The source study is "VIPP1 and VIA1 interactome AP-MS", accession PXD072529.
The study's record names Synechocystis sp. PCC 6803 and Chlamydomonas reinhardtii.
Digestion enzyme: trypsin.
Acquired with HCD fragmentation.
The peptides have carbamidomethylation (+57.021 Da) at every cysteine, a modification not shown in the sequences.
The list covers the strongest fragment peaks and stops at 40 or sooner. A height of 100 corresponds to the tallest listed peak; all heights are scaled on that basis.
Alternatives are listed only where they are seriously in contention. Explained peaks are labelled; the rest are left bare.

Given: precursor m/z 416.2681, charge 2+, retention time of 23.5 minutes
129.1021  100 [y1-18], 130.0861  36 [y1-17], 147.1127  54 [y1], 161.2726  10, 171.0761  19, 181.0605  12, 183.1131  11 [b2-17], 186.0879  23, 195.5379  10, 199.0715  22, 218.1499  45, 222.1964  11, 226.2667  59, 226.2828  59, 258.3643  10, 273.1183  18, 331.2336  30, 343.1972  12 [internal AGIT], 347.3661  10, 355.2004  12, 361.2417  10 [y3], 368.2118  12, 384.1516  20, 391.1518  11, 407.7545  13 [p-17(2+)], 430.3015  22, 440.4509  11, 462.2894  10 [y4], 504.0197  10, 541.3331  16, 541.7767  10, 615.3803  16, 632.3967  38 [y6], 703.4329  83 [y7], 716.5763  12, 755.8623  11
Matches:
1) KAGITTLK | secure
Precursor error: -1.1 ppm
Bond coverage: 5 of 7
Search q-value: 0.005
From protein: DNA-directed RNA polymerase (rpoA, A0A218N9C3)
Species: Chlamydomonas reinhardtii
Precursor neutral mass: 830.522 Da